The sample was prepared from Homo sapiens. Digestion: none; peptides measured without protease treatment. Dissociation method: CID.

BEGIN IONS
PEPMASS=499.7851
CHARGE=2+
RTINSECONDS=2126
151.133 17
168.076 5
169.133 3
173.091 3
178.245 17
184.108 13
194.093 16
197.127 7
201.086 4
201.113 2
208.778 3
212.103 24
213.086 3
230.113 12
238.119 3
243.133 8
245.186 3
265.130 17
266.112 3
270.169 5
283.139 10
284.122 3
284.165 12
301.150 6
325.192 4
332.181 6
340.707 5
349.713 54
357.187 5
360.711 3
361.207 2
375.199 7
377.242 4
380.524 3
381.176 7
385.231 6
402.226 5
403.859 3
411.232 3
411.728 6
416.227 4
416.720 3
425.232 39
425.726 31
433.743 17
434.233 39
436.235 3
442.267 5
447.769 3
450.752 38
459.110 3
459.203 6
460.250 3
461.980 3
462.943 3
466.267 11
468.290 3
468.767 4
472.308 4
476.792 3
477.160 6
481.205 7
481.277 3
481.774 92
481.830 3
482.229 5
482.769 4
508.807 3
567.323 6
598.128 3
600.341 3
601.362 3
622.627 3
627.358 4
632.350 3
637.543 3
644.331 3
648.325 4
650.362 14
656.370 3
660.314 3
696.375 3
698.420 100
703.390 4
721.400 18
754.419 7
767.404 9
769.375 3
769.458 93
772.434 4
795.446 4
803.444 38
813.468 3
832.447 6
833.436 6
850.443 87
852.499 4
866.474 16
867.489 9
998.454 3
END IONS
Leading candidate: QTAPLRAEL 0.98
Modified residues: none; Formula: C43H75N13O14; Mass error: +0.0 ppm; Intensity explained: 53%; Bond coverage: 5 of 8; Protein: Programmed cell death protein 7 (PDCD7, Q8N8D1)
Assignments: 173.091 is internal TA | 201.086 is internal AE | 212.103 is b2-H2O | 213.086 is b2-NH3 | 230.113 is b2 | 243.133 is y2-H2O | 283.139 is b3-H2O | 284.122 is b3-NH3 | 301.150 is b3 | 325.192 is b6-H2O^2 | 332.181 is y3 | 340.707 is y6-H2O^2 | 349.713 is y6^2 | 357.187 is internal RAE | 360.711 is b7-H2O^2 | 361.207 is b7-NH3^2 | 381.176 is b4-NH3 | 385.231 is y7^2 | 425.232 is b8-H2O^2 | 425.726 is b8-NH3^2 | 434.233 is b8^2 | 567.323 is internal PLRAE | 601.362 is y5 | 650.362 is b6-NH3 | 698.420 is y6 | 721.400 is b7-NH3 | 769.458 is y7 | 850.443 is b8-NH3 | 852.499 is y8-H2O